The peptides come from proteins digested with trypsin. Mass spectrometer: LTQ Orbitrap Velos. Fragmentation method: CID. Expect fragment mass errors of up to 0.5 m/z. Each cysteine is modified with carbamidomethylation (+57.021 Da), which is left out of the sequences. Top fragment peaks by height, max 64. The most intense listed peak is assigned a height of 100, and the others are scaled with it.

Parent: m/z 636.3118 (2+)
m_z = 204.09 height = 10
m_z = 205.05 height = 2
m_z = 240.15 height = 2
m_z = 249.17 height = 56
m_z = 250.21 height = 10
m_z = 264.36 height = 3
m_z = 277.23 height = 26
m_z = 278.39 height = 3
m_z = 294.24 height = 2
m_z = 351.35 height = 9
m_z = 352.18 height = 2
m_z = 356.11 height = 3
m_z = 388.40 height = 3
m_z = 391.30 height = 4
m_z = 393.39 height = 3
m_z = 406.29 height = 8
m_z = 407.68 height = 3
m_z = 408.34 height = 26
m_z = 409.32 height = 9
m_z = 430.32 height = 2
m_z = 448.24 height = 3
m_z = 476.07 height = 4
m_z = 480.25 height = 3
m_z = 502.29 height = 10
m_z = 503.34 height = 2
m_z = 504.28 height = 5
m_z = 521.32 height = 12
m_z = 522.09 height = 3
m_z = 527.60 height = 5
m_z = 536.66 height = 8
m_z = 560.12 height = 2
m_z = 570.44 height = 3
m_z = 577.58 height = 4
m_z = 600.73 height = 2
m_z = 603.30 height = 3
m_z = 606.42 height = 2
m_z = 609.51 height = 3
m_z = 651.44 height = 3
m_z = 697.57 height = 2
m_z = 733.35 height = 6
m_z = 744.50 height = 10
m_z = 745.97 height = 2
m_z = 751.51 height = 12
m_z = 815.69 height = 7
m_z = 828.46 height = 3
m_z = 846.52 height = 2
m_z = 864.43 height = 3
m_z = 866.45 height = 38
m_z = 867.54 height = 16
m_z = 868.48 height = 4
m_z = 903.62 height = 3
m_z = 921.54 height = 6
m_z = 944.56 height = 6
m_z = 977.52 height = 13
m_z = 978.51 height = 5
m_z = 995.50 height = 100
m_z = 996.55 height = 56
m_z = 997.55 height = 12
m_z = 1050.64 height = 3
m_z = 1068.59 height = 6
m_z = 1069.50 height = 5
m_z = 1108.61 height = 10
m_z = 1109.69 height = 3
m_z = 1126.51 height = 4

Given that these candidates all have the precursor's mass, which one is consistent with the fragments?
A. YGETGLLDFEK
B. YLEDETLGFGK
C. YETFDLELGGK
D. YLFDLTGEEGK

YLEDETLGFGK, candidate B.

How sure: 99%
Ions assigned:
- y2, 204.09
- a2, 249.17
- b2, 277.23
- y3, 351.35
- y3 isotope, 352.18
- b3-18, 388.40
- y4-17, 391.30
- b3, 406.29
- y4, 408.34
- y4 isotope, 409.32
- b4 or y5, 521.32
- b6-18, 733.35
- y7, 751.51
- b7-18, 846.52
- b7, 864.43
- y8, 866.45
- y8 isotope, 867.54
- b8, 921.54
- y9-18, 977.52
- y9, 995.50
- y9 isotope, 996.55
- b9-18, 1050.64
- b9, 1068.59
- b9 isotope, 1069.50
- y10, 1108.61
- y10 isotope, 1109.69